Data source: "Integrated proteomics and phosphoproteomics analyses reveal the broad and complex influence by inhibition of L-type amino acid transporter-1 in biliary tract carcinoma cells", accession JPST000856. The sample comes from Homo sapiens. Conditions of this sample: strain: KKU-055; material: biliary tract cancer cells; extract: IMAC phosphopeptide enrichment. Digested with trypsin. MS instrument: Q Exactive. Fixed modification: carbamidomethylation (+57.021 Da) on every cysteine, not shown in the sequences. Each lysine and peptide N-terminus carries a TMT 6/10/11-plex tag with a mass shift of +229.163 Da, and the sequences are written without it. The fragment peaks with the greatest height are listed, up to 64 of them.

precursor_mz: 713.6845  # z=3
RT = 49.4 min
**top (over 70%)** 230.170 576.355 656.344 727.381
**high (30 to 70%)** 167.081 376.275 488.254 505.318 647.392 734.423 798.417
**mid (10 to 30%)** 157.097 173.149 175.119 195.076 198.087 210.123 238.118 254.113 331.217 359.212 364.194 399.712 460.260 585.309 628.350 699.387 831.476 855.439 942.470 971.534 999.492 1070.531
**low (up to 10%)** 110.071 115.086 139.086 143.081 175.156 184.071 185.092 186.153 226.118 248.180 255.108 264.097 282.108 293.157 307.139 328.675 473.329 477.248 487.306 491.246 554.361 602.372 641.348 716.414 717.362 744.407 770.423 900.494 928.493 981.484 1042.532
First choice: EEPAAAGSGAAS[Phospho]PSAAEK (almost certain)
Monoisotopic mass: 2138.0298 Da
Error: +0.9 ppm
Bonds covered: 16 of 17
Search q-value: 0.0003
Protein match: Myristoylated alanine-rich C-kinase substrate (MARCKS, P29966)
Location: 70-87
Organism: Homo sapiens
Neutral mass: 2138.032 Da
Order not shown by the fragments: A11-S12
Peak labels: [(115.086, "internal AA-CO"), (143.081, "internal AA"), (157.097, "internal PS-CO"), (167.081, "internal PS-H2O"), (185.092, "internal PS"), (230.170, "cleaved tag"), (331.217, "a(1)"), (359.212, "b(1)"), (376.275, "y(1)"), (460.260, "a(2)"), (487.306, "y(2)-H2O"), (488.254, "b(2)"), (505.318, "y(2)"), (576.355, "y(3)"), (585.309, "b(3)"), (628.350, "a(4)"), (647.392, "y(4)"), (656.344, "b(4)"), (699.387, "a(5)"), (716.414, "y(5)-H2O"), (727.381, "b(5)"), (734.423, "y(5)"), (770.423, "a(6)"), (798.417, "b(6)"), (831.476, "y(6)"), (855.439, "b(7)"), (900.494, "y(7)-H3PO4"), (942.470, "b(8)"), (971.534, "y(8)-H3PO4"), (981.484, "b(9)-H2O"), (999.492, "b(9)"), (1042.532, "a(10)"), (1070.531, "b(10)")]